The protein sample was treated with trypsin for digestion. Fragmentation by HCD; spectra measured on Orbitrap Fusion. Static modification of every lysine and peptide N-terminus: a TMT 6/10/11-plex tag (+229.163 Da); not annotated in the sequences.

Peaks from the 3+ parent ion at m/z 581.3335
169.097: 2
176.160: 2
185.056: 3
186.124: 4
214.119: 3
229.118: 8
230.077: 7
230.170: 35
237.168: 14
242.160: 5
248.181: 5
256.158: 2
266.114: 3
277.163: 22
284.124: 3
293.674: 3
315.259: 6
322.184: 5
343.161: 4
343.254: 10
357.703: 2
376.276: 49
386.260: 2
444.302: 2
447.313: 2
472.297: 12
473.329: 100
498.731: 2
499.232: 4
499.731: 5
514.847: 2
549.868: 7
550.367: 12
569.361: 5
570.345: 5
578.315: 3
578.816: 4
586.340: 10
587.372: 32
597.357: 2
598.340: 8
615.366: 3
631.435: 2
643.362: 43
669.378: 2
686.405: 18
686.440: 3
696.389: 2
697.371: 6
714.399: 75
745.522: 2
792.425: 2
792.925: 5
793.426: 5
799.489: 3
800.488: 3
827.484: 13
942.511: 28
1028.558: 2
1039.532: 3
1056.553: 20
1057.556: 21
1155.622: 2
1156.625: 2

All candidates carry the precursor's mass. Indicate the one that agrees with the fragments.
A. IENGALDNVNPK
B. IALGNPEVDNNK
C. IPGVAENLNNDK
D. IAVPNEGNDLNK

The answer is IENGALDNVNPK, option A.

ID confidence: 0.99
Annotation: y1 at 376.276; y2 at 473.329; y2^2 at 237.168; y3 at 587.372; y4 at 686.440; y5 at 800.488; b1 at 343.254; b2 at 472.297; b3 at 586.340; b4 at 643.362; b5 at 714.399; b6 at 827.484; b7 at 942.511; b8 at 1056.553; b9 at 1155.622; y3-H2O at 569.361; y3-NH3 at 570.345; b5-H2O at 696.389; b5-NH3 at 697.371; b8-NH3 at 1039.532; a1 at 315.259; a2 at 444.302; a4 at 615.366; a5 at 686.405; a6 at 799.489; a8 at 1028.558; internal NV-CO at 186.124; internal NV at 214.119; internal LD at 229.118; internal DN at 230.077; internal LDN at 343.161; cleaved tag at 230.170; b8 isotope at 1057.556; b9 isotope at 1156.625